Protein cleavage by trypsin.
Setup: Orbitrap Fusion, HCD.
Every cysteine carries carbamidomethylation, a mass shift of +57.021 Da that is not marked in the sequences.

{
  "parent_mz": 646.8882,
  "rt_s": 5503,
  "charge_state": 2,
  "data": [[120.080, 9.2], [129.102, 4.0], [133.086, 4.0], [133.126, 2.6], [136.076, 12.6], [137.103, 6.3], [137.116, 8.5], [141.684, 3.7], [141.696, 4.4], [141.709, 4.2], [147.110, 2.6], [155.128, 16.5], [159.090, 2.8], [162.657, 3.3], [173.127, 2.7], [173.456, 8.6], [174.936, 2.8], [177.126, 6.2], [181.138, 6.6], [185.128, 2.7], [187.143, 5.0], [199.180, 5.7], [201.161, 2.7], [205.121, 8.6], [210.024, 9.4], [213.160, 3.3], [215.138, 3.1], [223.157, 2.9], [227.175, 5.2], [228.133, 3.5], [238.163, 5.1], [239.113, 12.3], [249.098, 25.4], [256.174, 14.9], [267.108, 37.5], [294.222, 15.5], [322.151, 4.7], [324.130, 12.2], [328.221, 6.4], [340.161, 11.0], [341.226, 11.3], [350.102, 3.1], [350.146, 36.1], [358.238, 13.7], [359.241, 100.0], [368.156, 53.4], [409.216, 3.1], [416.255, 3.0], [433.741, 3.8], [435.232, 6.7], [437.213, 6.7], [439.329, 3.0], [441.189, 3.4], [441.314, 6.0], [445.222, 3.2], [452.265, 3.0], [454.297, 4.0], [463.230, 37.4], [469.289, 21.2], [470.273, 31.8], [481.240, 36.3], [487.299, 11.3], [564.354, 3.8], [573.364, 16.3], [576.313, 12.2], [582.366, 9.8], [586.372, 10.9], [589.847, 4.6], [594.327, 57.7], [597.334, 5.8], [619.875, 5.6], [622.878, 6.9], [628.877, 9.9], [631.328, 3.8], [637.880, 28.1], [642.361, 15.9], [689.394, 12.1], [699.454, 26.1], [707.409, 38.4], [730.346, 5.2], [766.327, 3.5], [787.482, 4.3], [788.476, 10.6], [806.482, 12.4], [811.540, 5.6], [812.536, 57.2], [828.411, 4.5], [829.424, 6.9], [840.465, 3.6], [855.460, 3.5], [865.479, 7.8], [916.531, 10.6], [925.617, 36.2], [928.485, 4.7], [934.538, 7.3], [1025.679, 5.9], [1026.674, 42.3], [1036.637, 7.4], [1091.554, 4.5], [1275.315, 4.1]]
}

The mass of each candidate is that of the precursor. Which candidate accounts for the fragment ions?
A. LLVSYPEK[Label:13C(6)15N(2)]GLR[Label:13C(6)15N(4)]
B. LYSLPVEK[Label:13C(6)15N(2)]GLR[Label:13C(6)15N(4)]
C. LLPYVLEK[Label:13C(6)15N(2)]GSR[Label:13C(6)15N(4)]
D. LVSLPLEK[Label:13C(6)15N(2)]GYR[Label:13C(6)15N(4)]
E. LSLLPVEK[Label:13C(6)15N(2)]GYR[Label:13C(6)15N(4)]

Pick C, LLPYVLEK[Label:13C(6)15N(2)]GSR[Label:13C(6)15N(4)]. Count of matched b and y ions: 2 for A, 1 for B, 7 for C, 2 for D and 2 for E.

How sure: fairly high
Assigned peaks: 594.327 = y5, 707.409 = y6, 637.880 = prec-H2O++, 699.454 = b6, 469.289 = b4-H2O, 136.076 = immonium Y, 806.482 = y7, 576.313 = y5-H2O, 689.394 = y6-H2O, 487.299 = b4, 788.476 = y7-H2O, 199.180 = a2, 227.175 = b2, 185.128 = y1